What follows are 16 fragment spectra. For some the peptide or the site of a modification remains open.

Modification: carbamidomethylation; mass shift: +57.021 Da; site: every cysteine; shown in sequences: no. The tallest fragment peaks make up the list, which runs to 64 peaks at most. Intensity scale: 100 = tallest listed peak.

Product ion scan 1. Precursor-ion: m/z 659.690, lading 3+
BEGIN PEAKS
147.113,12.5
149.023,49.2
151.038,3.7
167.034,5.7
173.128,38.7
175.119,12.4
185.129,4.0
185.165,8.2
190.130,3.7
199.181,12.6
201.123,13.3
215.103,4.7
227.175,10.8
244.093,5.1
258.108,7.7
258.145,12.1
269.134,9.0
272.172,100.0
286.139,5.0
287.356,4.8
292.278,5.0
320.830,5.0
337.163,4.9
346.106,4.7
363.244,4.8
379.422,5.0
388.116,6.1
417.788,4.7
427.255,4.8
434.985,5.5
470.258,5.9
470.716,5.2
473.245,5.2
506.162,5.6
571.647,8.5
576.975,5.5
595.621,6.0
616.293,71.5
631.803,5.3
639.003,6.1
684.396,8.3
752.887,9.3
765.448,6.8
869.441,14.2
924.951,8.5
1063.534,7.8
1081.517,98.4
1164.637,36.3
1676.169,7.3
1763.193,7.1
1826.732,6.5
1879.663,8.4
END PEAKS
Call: TVLIAADVLPDGPVPQDEK
Chance of being right: 0.90
Theoretical neutral mass: 1976.0466 Da
Explained intensity: 40%
Peak annotations:
1081.52 → y10
616.29 → y5
173.13 → a2
869.44 → y8
201.12 → b2
147.11 → y1
258.15 → y2-H2O
684.40 → b7
258.11 → internal-AAD
765.45 → b8-H2O
286.14 → internal-ADV

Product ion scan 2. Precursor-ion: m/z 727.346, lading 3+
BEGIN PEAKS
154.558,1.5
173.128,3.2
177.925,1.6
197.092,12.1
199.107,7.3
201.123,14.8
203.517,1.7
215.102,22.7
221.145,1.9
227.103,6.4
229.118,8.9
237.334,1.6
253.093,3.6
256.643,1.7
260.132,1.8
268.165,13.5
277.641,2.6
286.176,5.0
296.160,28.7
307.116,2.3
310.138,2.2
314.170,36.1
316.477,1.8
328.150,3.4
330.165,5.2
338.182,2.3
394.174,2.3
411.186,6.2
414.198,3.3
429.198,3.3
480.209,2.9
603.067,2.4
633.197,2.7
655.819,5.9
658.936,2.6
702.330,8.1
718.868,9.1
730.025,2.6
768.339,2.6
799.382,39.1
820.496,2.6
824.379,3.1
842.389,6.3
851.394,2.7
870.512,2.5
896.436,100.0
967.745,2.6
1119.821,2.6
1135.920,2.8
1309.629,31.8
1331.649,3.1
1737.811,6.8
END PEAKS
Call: (+42.01)-ATVEPETTPTTNPPPAEEEK
Chance of being right: 0.90
Theoretical neutral mass: 2179.0168 Da
Explained intensity: 77%
Peak annotations:
896.44 → y8
799.38 → y7
314.17 → b3
1309.63 → y12
296.16 → b3-H2O
215.10 → b2
201.12 → internal-TV
197.09 → b2-H2O
229.12 → internal-VE
702.33 → y6
199.11 → internal-TP
1737.81 → y16
227.10 → internal-EP
330.17 → internal-TVE
286.18 → a3
328.15 → internal-PET
414.20 → internal-PTTN
429.20 → internal-PETT
173.13 → internal-TV-CO
310.14 → internal-PET-H2O

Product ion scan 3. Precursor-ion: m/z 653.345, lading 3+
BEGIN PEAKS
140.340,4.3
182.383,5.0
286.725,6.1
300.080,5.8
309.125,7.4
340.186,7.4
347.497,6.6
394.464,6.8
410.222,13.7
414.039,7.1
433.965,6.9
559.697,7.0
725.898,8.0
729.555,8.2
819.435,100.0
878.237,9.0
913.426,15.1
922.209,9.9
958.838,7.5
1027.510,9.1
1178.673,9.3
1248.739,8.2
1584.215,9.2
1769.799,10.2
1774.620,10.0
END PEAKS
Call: TQDATGPELILPASIEFR
Chance of being right: 0.60
Peak annotations:
819.44 → y7
913.43 → b9
410.22 → y7++
340.19 → internal-PEL

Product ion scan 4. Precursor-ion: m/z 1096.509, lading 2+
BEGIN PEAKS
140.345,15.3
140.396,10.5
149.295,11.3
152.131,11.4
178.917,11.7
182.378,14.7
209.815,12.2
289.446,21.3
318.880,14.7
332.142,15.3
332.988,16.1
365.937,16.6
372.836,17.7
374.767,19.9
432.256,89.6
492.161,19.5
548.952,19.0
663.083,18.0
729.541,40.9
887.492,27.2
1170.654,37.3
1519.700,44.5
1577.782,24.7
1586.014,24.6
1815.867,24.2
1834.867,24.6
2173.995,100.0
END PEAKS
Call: QWLNMDEQEMDNIIGTVR
Chance of being right: 0.60
Peak annotations:
432.26 → y4
1519.70 → y13
887.49 → y8

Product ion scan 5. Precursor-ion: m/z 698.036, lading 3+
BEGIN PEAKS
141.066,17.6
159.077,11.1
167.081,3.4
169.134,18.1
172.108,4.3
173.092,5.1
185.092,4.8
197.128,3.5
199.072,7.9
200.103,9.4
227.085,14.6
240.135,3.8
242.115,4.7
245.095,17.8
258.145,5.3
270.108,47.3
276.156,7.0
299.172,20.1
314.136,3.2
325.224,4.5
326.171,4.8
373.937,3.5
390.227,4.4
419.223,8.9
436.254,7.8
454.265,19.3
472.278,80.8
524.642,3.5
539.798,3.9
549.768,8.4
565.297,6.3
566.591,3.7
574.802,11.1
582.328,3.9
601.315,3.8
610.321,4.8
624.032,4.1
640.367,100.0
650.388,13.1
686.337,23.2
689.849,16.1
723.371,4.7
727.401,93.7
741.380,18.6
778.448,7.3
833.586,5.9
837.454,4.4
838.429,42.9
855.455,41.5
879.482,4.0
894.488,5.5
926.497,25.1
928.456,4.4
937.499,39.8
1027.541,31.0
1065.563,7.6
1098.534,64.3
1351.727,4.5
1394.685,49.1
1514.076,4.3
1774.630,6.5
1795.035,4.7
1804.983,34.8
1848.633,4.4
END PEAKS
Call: ASEPVKEPVQTAQSPAPVEK
Chance of being right: 0.99
Theoretical neutral mass: 2091.0848 Da
Explained intensity: 70%
Peak annotations:
640.37 → y6
727.40 → y7
472.28 → y4
270.11 → b3-H2O
838.43 → b8
855.46 → y8
937.50 → b9
1804.98 → y17
1027.54 → y10
926.50 → y9
454.27 → y4-H2O
741.38 → b7
169.13 → internal-PV-CO
141.07 → b2-H2O
650.39 → internal-PVKEPV
159.08 → b2
574.80 → b11-H2O++
200.10 → internal-AQ
419.22 → y8-H2O++
1065.56 → b10
276.16 → y2
894.49 → y17-NH3++
258.15 → y2-H2O
173.09 → internal-TA
185.09 → internal-SP
326.17 → internal-EPV
610.32 → b12-H2O++
723.37 → b7-H2O
1351.73 → y13
325.22 → internal-PVK
837.45 → y8-H2O
172.11 → internal-AQ-CO
197.13 → internal-PV
167.08 → internal-SP-H2O
314.14 → internal-SEP

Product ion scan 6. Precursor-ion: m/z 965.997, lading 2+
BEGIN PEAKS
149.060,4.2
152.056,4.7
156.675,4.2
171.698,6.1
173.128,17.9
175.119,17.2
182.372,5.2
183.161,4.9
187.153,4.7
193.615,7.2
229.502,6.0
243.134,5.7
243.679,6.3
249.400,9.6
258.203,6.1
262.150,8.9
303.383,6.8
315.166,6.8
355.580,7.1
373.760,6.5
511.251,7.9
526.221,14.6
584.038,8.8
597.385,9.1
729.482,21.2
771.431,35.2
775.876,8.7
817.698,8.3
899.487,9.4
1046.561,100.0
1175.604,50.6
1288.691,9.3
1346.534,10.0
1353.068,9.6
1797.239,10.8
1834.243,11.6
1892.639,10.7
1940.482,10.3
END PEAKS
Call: SLAEQNLEFQGPLEISR
Chance of being right: 0.90
Theoretical neutral mass: 1929.9796 Da
Explained intensity: 53%
Peak annotations:
1046.56 → y9
1175.60 → y10
771.43 → y7
173.13 → a2
175.12 → y1
899.49 → y8
1288.69 → y11
262.15 → y2
511.25 → b5-H2O
243.13 → internal-LE

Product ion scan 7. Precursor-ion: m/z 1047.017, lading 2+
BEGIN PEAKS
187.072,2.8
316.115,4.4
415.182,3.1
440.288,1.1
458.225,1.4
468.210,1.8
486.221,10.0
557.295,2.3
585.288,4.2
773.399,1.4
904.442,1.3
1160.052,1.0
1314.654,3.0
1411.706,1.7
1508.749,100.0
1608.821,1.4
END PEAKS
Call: GEEVAVPPGFAGFVMVTEEK
Chance of being right: 0.90
Theoretical neutral mass: 2092.0187 Da
Explained intensity: 96%
Peak annotations:
1508.75 → y14
486.22 → b5
316.12 → b3
585.29 → b6
415.18 → b4
1314.65 → y12
187.07 → b2
557.30 → a6
468.21 → b5-H2O
1411.71 → y13
458.23 → a5

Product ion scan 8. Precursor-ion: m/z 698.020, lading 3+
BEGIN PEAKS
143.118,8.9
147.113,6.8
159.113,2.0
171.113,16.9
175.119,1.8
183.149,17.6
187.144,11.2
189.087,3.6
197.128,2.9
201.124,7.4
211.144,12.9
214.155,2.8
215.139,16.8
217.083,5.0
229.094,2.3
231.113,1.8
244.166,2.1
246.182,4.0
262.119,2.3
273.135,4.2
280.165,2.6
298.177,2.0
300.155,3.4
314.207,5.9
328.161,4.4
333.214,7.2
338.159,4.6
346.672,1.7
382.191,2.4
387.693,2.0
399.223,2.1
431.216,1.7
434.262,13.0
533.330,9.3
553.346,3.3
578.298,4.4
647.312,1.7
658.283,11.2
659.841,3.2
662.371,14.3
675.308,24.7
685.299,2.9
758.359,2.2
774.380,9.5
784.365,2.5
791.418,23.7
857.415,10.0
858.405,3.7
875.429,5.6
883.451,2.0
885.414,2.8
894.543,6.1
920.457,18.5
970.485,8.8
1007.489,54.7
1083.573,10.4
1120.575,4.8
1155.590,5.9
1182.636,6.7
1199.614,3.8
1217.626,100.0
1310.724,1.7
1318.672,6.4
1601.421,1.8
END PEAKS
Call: VAEFNNVTPLSEEEVTSVK
Chance of being right: 0.99
Theoretical neutral mass: 2091.0372 Da
Explained intensity: 78%
Peak annotations:
1217.63 → y11
1007.49 → y9
675.31 → b6
791.42 → y7
920.46 → y8
183.15 → internal-PL-CO
171.11 → b2
662.37 → y6
434.26 → y4
211.14 → internal-PL
658.28 → b6-NH3
857.42 → b8-H2O
774.38 → b7
533.33 → y5
143.12 → a2
201.12 → internal-VT
333.21 → y3
147.11 → y1
1318.67 → y12
875.43 → b8
217.08 → internal-SE
1120.58 → y10
328.16 → internal-NNV
246.18 → y2
1199.61 → y11-H2O
858.41 → b8-NH3
189.09 → internal-TS
300.16 → b3
659.84 → y12++
280.17 → internal-VTP-H2O
262.12 → internal-FN
229.09 → internal-NN
399.22 → internal-TPLS
387.69 → y7-NH3++
298.18 → internal-VTP
647.31 → a6

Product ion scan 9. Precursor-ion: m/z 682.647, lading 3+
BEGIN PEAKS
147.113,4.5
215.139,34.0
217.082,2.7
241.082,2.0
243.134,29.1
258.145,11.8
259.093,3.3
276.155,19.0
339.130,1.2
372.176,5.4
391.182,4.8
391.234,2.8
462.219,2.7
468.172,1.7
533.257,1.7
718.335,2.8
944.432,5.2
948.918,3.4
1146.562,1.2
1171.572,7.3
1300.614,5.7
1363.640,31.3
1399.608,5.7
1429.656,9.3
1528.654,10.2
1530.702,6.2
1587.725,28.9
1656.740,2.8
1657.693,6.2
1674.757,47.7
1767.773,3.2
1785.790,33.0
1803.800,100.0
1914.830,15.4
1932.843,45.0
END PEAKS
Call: IEESGTEEARPEGQAADEK
Chance of being right: 0.99
Theoretical neutral mass: 2044.9185 Da
Explained intensity: 87%
Peak annotations:
1803.80 → y17
1674.76 → y16
1932.84 → y18
215.14 → a2
1785.79 → y17-H2O
243.13 → b2
1587.73 → y15
276.16 → y2
1914.83 → y18-H2O
258.15 → y2-H2O
1429.66 → y13
1171.57 → y11
1530.70 → y14
1300.61 → y12
372.18 → b3
944.43 → y9
391.18 → y3
147.11 → y1
259.09 → internal-EE
1656.74 → y16-H2O
718.34 → y7
217.08 → internal-ES
462.22 → y4
241.08 → internal-EE-H2O
533.26 → y5

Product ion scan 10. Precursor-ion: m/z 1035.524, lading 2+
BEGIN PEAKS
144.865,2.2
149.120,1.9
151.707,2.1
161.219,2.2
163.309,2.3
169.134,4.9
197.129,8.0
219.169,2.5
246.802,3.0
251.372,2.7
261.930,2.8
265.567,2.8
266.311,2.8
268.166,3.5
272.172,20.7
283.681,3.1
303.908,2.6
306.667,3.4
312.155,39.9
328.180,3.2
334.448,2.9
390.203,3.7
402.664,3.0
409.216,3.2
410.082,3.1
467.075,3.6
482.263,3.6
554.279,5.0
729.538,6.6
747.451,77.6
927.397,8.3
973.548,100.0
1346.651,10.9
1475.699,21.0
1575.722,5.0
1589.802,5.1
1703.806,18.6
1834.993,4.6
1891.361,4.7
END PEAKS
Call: GLPVDIEDEEPEPPPAIPR
Chance of being right: 0.90
Theoretical neutral mass: 2069.0317 Da
Explained intensity: 77%
Peak annotations:
973.55 → y9
747.45 → y7
312.16 → internal-PVD
1475.70 → y13
272.17 → y2
1703.81 → y15
1346.65 → y12
197.13 → internal-PV
554.28 → internal-PVDIE
169.13 → internal-PV-CO
482.26 → b5
268.17 → b3

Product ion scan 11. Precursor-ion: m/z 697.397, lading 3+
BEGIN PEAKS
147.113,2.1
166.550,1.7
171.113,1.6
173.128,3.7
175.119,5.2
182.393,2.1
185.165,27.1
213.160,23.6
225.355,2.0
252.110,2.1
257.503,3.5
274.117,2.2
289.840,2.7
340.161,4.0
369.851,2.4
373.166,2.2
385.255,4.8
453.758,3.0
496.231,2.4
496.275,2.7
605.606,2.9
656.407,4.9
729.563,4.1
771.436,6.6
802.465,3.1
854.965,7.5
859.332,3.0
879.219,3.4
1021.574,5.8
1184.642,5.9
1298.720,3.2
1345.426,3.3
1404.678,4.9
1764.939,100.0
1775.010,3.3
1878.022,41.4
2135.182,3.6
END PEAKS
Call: LVIGGPQQLYHLDATVPLR
Chance of being right: 0.90
Theoretical neutral mass: 2089.1684 Da
Explained intensity: 75%
Peak annotations:
1764.94 → y16
1878.02 → y17
185.17 → a2
213.16 → b2
771.44 → y7
1184.64 → y10
1021.57 → y9
175.12 → y1
656.41 → y6
385.26 → y3
340.16 → internal-GGPQ
171.11 → internal-IG

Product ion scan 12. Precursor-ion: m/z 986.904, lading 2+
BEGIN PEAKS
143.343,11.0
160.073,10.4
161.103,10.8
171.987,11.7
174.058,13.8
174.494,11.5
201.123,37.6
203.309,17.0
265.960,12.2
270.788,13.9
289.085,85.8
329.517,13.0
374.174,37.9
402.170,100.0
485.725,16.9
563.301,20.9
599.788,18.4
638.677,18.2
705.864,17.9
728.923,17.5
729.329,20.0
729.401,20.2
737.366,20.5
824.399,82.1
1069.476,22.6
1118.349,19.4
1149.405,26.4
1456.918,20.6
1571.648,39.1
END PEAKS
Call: (+42.01)-MDIEDEENMSSSSTDIK
Chance of being right: 0.90
Theoretical neutral mass: 1971.7925 Da
Explained intensity: 59%
Peak annotations:
402.17 → b3
289.09 → b2
824.40 → y8
1571.65 → y14
374.17 → a3
1149.41 → b9
1069.48 → y10
563.30 → y5
737.37 → y7
174.06 → b1

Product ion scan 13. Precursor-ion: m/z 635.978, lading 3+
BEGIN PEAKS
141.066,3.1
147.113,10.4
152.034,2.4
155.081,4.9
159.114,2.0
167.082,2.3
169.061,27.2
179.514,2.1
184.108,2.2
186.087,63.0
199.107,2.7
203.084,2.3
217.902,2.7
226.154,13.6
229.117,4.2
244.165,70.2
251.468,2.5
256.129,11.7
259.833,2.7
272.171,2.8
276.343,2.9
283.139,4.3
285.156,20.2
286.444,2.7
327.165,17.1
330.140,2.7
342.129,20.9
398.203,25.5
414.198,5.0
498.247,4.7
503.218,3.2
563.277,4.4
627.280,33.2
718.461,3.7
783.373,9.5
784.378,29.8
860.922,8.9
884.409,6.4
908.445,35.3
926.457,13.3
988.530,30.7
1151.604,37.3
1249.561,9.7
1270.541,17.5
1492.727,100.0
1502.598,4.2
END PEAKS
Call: GQVEPEDPKGQVGPEDPK
Chance of being right: 0.90
Theoretical neutral mass: 1904.9116 Da
Explained intensity: 67%
Peak annotations:
1492.73 → y14
244.17 → y2
186.09 → b2
1151.60 → y11
908.45 → y9-H2O
169.06 → b2-NH3
398.20 → internal-DPKG
342.13 → internal-PED
285.16 → b3
226.15 → y2-H2O
926.46 → y9
147.11 → y1
860.92 → y16++
414.20 → b4
155.08 → internal-GP
229.12 → internal-VE

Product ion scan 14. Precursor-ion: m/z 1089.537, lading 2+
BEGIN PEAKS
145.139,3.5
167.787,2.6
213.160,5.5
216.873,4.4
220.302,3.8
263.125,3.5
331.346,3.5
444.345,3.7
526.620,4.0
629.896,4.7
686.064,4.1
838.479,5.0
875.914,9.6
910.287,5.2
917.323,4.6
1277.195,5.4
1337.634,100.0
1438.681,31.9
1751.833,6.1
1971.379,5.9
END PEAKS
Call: LVASGPSQTPVFETEGSAGTSR
Chance of being right: 0.60
Peak annotations:
1337.63 → y13
1438.68 → y14
875.91 → y17++
213.16 → b2

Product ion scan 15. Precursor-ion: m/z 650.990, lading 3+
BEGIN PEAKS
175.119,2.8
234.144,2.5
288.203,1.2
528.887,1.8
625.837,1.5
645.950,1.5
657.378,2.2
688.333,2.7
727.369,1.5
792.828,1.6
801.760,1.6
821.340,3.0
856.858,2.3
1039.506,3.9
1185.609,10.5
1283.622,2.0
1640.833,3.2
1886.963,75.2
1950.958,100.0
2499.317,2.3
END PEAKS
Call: KNAENQQVNNDSYLVSK
Chance of being right: 0.60
Peak annotations:
1950.96 → prec
1039.51 → y9
234.14 → y2

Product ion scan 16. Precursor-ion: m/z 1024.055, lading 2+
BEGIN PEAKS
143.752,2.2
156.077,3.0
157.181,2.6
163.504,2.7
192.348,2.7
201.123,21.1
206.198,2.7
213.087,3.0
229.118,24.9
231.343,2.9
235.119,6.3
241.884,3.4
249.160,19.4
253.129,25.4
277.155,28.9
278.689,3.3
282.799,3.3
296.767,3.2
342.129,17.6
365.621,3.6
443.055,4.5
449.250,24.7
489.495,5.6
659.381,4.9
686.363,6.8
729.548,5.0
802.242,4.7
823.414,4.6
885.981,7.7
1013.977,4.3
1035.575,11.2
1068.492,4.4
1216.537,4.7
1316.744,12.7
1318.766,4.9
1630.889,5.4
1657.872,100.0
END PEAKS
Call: YILPDEPAIIVHPNWAAK
Chance of being right: 0.90
Theoretical neutral mass: 2046.0938 Da
Explained intensity: 60%
Peak annotations:
1657.87 → y15
277.16 → b2
201.12 → y2-NH3
249.16 → a2
342.13 → internal-PDE
1316.74 → y12
1035.58 → y9
885.98 → y16++
686.36 → y6
235.12 → internal-HP
823.41 → y7
213.09 → internal-PD

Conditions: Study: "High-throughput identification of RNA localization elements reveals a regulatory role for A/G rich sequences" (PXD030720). In terms of species, the sample is from Mus musculus. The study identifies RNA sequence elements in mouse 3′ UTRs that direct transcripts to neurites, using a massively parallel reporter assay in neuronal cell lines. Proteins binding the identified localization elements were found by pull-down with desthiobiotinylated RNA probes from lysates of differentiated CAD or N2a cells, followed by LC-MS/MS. Digestion: trypsin. Run on Q Exactive HF. Fragment m/z values are singly charged equivalents where a charge could be assigned, and as recorded otherwise.